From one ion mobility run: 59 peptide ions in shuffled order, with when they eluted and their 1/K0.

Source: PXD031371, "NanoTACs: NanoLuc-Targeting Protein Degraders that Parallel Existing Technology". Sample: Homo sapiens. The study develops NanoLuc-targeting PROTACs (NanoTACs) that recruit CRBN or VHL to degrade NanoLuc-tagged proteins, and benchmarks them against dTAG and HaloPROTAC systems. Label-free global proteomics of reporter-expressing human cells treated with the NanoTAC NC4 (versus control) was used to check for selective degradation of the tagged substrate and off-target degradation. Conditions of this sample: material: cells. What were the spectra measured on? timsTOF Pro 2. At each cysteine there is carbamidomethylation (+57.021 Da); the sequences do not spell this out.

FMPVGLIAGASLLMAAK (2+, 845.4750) RT 112.6 min; 1/K0 = 1.095
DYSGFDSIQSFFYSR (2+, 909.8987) RT 107.9 min; 1/K0 = 1.095
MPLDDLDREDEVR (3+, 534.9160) RT 66.8 min; 1/K0 = 0.804
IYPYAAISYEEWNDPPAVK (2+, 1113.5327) RT 96.3 min; 1/K0 = 1.197
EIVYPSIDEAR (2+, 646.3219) RT 68.3 min; 1/K0 = 0.928
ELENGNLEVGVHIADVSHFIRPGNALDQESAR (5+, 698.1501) RT 93.3 min; 1/K0 = 0.941
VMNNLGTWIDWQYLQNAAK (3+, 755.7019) RT 107.5 min; 1/K0 = 0.955
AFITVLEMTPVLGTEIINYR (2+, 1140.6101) RT 114.7 min; 1/K0 = 1.227
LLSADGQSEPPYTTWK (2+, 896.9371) RT 76.0 min; 1/K0 = 1.046
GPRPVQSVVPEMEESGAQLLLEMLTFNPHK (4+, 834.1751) RT 115.4 min; 1/K0 = 0.971
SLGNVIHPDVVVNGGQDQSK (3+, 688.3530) RT 65.8 min; 1/K0 = 0.828
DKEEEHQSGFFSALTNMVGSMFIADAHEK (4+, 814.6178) RT 112.2 min; 1/K0 = 0.962
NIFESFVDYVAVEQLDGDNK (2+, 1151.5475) RT 113.1 min; 1/K0 = 1.184
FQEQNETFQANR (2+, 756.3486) RT 45.1 min; 1/K0 = 0.956
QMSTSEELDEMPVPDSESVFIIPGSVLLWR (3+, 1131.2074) RT 116.8 min; 1/K0 = 1.077
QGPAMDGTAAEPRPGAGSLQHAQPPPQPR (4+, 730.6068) RT 54.1 min; 1/K0 = 0.947
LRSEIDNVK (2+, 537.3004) RT 33.9 min; 1/K0 = 0.856
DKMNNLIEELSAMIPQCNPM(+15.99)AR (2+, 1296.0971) RT 111.2 min; 1/K0 = 1.287
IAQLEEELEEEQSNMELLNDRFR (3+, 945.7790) RT 102.0 min; 1/K0 = 0.990
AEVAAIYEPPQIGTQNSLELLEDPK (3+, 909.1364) RT 101.5 min; 1/K0 = 1.099
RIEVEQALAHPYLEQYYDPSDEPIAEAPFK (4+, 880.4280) RT 98.4 min; 1/K0 = 1.079
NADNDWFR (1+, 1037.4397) RT 57.7 min; 1/K0 = 1.401
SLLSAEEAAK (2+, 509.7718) RT 48.3 min; 1/K0 = 0.809
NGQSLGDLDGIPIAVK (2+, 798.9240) RT 90.3 min; 1/K0 = 1.023
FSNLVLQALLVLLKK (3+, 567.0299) RT 117.6 min; 1/K0 = 0.840
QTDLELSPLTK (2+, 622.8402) RT 69.0 min; 1/K0 = 0.901
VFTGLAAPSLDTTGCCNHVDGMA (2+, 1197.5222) RT 89.8 min; 1/K0 = 1.275
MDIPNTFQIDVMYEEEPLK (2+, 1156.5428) RT 106.2 min; 1/K0 = 1.233
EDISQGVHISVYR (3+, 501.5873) RT 64.0 min; 1/K0 = 0.789
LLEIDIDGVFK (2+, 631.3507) RT 101.2 min; 1/K0 = 0.921
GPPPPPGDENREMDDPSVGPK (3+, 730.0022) RT 50.0 min; 1/K0 = 0.888
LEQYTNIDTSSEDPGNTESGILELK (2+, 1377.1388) RT 90.6 min; 1/K0 = 1.294
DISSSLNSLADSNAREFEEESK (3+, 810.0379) RT 91.2 min; 1/K0 = 0.920
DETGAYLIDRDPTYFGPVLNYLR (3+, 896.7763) RT 108.1 min; 1/K0 = 0.919
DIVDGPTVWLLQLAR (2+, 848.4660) RT 114.5 min; 1/K0 = 1.045
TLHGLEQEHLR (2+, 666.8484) RT 71.1 min; 1/K0 = 0.956
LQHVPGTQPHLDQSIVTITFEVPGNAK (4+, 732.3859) RT 91.3 min; 1/K0 = 0.971
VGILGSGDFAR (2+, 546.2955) RT 70.4 min; 1/K0 = 0.867
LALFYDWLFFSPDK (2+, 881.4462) RT 117.0 min; 1/K0 = 1.077
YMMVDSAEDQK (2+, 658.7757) RT 49.2 min; 1/K0 = 0.918
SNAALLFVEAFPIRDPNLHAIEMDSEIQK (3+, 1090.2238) RT 107.3 min; 1/K0 = 1.099
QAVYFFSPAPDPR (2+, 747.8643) RT 82.5 min; 1/K0 = 0.973
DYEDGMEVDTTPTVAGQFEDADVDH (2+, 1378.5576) RT 92.9 min; 1/K0 = 1.286
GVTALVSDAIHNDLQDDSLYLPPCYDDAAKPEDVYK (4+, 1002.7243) RT 104.5 min; 1/K0 = 1.032
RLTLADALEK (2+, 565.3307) RT 59.6 min; 1/K0 = 0.874
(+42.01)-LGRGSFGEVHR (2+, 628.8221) RT 34.3 min; 1/K0 = 0.894
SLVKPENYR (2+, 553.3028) RT 36.8 min; 1/K0 = 0.880
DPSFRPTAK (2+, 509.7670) RT 33.7 min; 1/K0 = 0.800
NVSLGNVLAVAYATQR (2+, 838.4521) RT 97.2 min; 1/K0 = 1.076
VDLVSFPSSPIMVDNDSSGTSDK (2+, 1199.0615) RT 97.4 min; 1/K0 = 1.227
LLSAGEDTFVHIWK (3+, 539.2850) RT 89.9 min; 1/K0 = 0.835
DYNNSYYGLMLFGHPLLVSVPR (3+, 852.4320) RT 110.2 min; 1/K0 = 1.059
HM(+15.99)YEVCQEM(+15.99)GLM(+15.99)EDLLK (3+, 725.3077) RT 94.4 min; 1/K0 = 0.855
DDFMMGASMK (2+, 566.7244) RT 69.2 min; 1/K0 = 0.872
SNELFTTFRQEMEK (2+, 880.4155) RT 82.9 min; 1/K0 = 1.085
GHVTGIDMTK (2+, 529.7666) RT 34.9 min; 1/K0 = 0.834
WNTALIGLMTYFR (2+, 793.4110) RT 111.8 min; 1/K0 = 1.027
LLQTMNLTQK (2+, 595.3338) RT 59.2 min; 1/K0 = 0.888
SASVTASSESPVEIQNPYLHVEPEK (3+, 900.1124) RT 80.4 min; 1/K0 = 0.970